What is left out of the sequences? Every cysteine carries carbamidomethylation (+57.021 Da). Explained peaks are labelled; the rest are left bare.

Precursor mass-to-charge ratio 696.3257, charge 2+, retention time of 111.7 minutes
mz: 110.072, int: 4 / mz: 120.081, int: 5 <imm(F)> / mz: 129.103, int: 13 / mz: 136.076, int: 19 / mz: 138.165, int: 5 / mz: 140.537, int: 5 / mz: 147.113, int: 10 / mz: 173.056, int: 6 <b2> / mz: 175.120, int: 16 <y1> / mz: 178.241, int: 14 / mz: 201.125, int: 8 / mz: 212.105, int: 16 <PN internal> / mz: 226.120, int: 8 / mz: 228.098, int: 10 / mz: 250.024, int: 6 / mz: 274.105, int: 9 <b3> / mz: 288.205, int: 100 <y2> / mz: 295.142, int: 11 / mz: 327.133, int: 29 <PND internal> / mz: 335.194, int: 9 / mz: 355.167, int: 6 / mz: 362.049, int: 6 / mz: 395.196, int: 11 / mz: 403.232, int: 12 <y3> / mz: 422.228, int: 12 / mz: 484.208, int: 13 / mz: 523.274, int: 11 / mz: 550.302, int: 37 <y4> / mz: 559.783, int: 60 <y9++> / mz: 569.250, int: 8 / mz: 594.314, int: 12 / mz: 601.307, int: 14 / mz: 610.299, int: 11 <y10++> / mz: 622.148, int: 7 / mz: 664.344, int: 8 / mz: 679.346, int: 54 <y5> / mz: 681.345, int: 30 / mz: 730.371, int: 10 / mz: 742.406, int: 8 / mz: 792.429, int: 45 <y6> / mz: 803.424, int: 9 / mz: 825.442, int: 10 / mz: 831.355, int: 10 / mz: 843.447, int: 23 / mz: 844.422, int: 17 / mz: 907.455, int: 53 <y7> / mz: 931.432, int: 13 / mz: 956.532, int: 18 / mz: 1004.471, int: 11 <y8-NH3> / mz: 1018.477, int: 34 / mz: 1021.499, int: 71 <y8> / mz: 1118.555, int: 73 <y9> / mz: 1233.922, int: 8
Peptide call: GDTPNDLEFDLR
How sure: firm, 99%
Modifications: none | Calculated mass: 1390.6365 Da | Error: +0.3 ppm | Explained intensity: 59% | Bond coverage: 10 of 11 | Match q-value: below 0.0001

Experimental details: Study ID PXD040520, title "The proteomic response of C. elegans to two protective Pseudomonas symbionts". Species sampled: Caenorhabditis elegans. Conditions of this sample: material: whole body; genotype: wild type; treatment: Pseudomonas lurida MYb11; time: 12 h post L4 (young adult); medium: peptone-free medium plates. Proteolytic enzyme: trypsin. Note that the data were acquired on Orbitrap Fusion Lumos with HCD fragmentation.